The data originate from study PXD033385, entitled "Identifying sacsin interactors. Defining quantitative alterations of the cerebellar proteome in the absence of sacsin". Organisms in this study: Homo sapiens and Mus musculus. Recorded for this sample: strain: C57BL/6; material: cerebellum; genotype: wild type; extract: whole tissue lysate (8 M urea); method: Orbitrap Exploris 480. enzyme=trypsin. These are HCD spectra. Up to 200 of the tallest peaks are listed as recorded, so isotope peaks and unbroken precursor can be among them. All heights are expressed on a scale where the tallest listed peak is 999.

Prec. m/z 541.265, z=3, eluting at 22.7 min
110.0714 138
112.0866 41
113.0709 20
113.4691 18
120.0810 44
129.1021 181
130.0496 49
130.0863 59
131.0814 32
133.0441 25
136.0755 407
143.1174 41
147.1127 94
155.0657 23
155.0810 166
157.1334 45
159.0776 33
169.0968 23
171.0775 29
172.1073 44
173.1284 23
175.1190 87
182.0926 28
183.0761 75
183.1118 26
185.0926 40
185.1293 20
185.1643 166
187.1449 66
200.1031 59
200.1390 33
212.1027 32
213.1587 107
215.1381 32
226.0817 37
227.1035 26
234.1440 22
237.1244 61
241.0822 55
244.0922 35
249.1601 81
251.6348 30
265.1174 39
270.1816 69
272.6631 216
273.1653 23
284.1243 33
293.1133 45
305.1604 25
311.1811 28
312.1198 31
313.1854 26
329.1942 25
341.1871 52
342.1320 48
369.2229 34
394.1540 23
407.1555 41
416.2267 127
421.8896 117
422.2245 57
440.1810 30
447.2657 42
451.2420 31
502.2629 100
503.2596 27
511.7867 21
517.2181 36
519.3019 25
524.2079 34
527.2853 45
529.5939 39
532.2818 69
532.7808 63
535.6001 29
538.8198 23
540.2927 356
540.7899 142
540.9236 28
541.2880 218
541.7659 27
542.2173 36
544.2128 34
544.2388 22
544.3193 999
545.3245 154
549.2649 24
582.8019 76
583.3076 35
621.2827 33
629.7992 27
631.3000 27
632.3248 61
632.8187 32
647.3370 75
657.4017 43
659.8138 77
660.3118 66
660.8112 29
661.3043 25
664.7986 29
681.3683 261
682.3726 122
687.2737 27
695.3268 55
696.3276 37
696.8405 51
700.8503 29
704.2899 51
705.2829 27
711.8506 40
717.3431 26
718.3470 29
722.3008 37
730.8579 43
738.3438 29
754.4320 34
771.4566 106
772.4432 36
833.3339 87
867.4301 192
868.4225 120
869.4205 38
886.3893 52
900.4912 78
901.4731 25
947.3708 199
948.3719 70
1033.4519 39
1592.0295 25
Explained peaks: 147.11 (y1 +K), 234.14 (y2 +S), 447.27 (y4 +GR), 544.32 (y5 +P), 272.66 (y5++), 657.40 (y6 +I), 771.46 (y7 +N), 900.49 (y8 +E), 532.28 (y9++ +Y), 582.80 (y10++ +T), 647.34 (y11++ +E), 711.85 (y12++ +E), 200.10 (b2 +QA), 722.30 (b6), 738.34 (b13++), 129.10 (y1-H2O), 130.09 (y1-NH3), 527.29 (y5-NH3), 754.43 (y7-NH3), 182.09 (b2-H2O), 183.08 (b2-NH3), 312.12 (b3-NH3), 440.18 (b4-H2O), 704.29 (b6-H2O), 705.28 (b6-NH3), 833.33 (b7-H2O), 947.37 (b8-H2O), 172.11 (a2), 535.60 (precursor-NH3+++), 155.08 (internal-PG), 226.08 (internal-EN-H2O), 237.12 (internal-TY-CO), 244.09 (internal-EN), 265.12 (internal-TY), 293.11 (internal-YE), 311.18 (internal-PGR), 407.16 (internal-YEN), 112.09 (immonium R-NH3), 136.08 (immonium Y), 273.17 (y5++ isotope), 532.78 (y9++ isotope), 545.32 (y5 isotope), 583.31 (y10++ isotope), 948.37 (b8-H2O isotope)
Proposed peptides: {"QAEETYENIPGRSK": 0.99}
PTMs: none | Elemental formula: C68H108N20O26 | Calculated mass: 1620.7744 Da | Matched intensity: 46% | Backbone bonds with an ion: 11 of 13 | Protein: Importin-5 (Ipo5, Q8BKC5) | Protein positions: 28-41